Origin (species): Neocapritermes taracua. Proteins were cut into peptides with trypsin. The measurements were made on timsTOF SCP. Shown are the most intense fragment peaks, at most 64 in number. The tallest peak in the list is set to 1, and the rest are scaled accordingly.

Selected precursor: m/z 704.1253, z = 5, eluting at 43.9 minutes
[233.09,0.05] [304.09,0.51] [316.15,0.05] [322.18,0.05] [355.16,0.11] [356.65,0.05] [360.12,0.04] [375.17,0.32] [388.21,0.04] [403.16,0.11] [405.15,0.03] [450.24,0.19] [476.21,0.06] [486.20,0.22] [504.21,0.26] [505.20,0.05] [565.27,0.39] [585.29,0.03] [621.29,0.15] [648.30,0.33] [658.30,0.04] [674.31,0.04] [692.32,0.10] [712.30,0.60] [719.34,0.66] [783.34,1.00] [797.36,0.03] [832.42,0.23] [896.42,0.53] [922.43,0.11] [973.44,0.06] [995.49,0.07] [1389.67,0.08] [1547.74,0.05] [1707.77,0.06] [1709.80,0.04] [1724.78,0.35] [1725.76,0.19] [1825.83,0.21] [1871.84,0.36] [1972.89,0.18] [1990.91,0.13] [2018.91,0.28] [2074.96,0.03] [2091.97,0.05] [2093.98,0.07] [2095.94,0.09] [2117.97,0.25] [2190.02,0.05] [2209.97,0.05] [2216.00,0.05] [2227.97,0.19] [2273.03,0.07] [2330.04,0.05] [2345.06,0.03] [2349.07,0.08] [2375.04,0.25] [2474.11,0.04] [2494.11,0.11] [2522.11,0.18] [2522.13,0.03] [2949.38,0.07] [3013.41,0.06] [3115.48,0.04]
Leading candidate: MGDVTPASDLHHPFHLHGYDFFVIAM[Oxidation]DQFR, good, 90%
Mods: oxidation on M26 | Chemical formula: C161H226N42O44S2 | Error: -7.9 ppm | Intensity explained: 64% | Bond coverage: 12 of 29 | Termini: one end was not made by the enzyme
Peaks accounted for:
[233.09,0.05](none) [304.09,0.51](b3) [316.15,0.05](int(DVT)) [322.18,0.05](y2) [355.16,0.11](none) [356.65,0.05](y5(2+)) [360.12,0.04](none) [375.17,0.32](a4) [388.21,0.04](int(LHH)) [403.16,0.11](b4) [405.15,0.03](none) [450.24,0.19](y3) [476.21,0.06](a5) [486.20,0.22](b5-18) [504.21,0.26](b5) [505.20,0.05](none) [565.27,0.39](y4) [585.29,0.03](none) [621.29,0.15](int(PASDLH)) [648.30,0.33](y5-64) [658.30,0.04](none) [674.31,0.04](none) [692.32,0.10](none) [712.30,0.60](y5) [719.34,0.66](y6-64) [783.34,1.00](y6) [797.36,0.03](none) [832.42,0.23](y7-64) [896.42,0.53](y7) [922.43,0.11](none) [973.44,0.06](none) [995.49,0.07](y8) [1389.67,0.08](none) [1547.74,0.05](none) [1707.77,0.06](none) [1709.80,0.04](none) [1724.78,0.35](none) [1725.76,0.19](none) [1825.83,0.21](none) [1871.84,0.36](none) [1972.89,0.18](none) [1990.91,0.13](none) [2018.91,0.28](none) [2074.96,0.03](none) [2091.97,0.05](none) [2093.98,0.07](none) [2095.94,0.09](none) [2117.97,0.25](none) [2190.02,0.05](none) [2209.97,0.05](b20-18) [2216.00,0.05](none) [2227.97,0.19](b20) [2273.03,0.07](none) [2330.04,0.05](none) [2345.06,0.03](none) [2349.07,0.08](none) [2375.04,0.25](b21) [2474.11,0.04](none) [2494.11,0.11](a22) [2522.11,0.18](none) [2522.13,0.03](b22) [2949.38,0.07](y25-64) [3013.41,0.06](y25) [3115.48,0.04](none)